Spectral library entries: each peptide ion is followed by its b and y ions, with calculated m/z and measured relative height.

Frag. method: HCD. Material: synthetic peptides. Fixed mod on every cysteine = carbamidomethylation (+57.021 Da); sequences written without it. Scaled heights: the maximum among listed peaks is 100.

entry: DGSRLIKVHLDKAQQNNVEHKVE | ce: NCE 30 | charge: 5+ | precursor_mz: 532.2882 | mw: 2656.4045
# m/z|intensidade|atribuição
148.0604|89|y1
247.1288|20|y2
256.6450|20|y4++
321.1663|9|y5++
370.7005|11|y6++
375.2238|41|y3
435.2638|13|b8++
484.7434|7|y8++
503.7932|48|b9++
512.2827|100|y4
521.2985|13|b14+++
551.2848|17|y14+++
560.3353|15|b10++
563.9847|20|b15+++
596.9711|52|y15+++
601.9990|22|b16+++
617.8488|20|b11++
629.9939|15|y16+++
640.0133|93|b17+++
641.3253|80|y5
648.3206|7|y11++
673.0361|17|b18+++
740.3937|13|y6
761.7366|9|b20+++
770.4519|13|b7
781.4441|9|b14++
854.4366|9|y7
869.5203|9|b8

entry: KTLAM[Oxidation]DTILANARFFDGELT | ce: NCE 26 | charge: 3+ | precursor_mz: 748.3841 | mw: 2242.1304
# m/z|intensidade|atribuição
120.0655|15|y1
233.1496|15|y2
414.2711|1|b4
502.2783|3|b9++
630.3369|2|b12++
676.3334|2|b6
677.3435|1|y12++
708.3874|4|b13++
777.3811|4|b7
781.9216|2|b14++
855.4558|7|b15++
890.4652|7|b8
912.9693|11|b16++
941.4800|11|b17++
984.4785|2|y8
1003.5493|4|b9
1006.0013|100|b18++
1062.5433|22|b19++
1074.5863|2|b10

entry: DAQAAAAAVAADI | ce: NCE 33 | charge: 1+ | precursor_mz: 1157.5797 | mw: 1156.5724
# m/z|intensidade|atribuição
132.1019|2|y1
187.0713|9|b2
247.1288|4|y2
315.1299|31|b3
386.1670|46|b4
457.2041|57|b5
528.2413|81|b6
599.2784|100|b7
670.3155|70|b8
769.3839|18|b9
840.4210|3|b10